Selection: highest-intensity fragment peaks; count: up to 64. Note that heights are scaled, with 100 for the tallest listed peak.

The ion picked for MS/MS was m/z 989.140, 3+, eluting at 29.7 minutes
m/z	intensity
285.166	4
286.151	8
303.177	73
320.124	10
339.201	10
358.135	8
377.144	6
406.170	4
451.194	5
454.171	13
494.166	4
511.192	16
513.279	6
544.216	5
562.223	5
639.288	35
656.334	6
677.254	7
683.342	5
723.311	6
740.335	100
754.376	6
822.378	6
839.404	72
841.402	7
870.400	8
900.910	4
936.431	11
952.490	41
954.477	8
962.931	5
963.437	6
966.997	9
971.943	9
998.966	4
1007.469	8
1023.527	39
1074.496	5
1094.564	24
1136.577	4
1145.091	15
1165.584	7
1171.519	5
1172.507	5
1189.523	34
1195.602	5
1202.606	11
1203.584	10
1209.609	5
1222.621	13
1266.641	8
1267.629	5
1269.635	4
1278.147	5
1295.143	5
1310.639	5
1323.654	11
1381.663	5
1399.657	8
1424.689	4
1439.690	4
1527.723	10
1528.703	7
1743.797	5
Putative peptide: DGFGGQDGGELRPLQSEGAAALVTKGC(+47.98)QR
Est. probability: 85%
Other possibilities: none
Mods: trioxidation on C27; Bonds covered: 20 of 28; Species: Homo sapiens; Neutral mass: 2964.398 Da
Labelled peaks: y2-H2O (285.166), y2-NH3 (286.151), y2 (303.177), b3 (320.124), int(PLQ) (339.201), int(GGQD) (358.135), b4 (377.144), y3 (454.171), y4-NH3 (494.166), y4 (511.192), b6-H2O (544.216), b6 (562.223), y5 (639.288), b7 (677.254), y6-NH3 (723.311), y6 (740.335), y7-NH3 (822.378), y7 (839.404), b18^2 (900.910), b19^2 (936.431), y8 (952.490), b20-H2O^2 (962.931), b20-NH3^2 (963.437), y18^2 (966.997), b20^2 (971.943), b21-NH3^2 (998.966), b21^2 (1007.469), y9 (1023.527), y10 (1094.564), y22-NH3^2 (1136.577), y22^2 (1145.091), b12-H2O (1171.519), b12-NH3 (1172.507), b12 (1189.523), y23^2 (1202.606), y12 (1222.621), y24^2 (1266.641), y25^2 (1295.143), y26^2 (1323.654), b14-H2O (1381.663), b14 (1399.657), b15 (1527.723), b17 (1743.797)

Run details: The origin of the sample is Homo sapiens. Conditions of this sample: material: cell lysate GST pull-down; extract: GST affinity purification, tryptic peptides. The digest was prepared with trypsin. MS instrument: Q Exactive | fragmentation: HCD.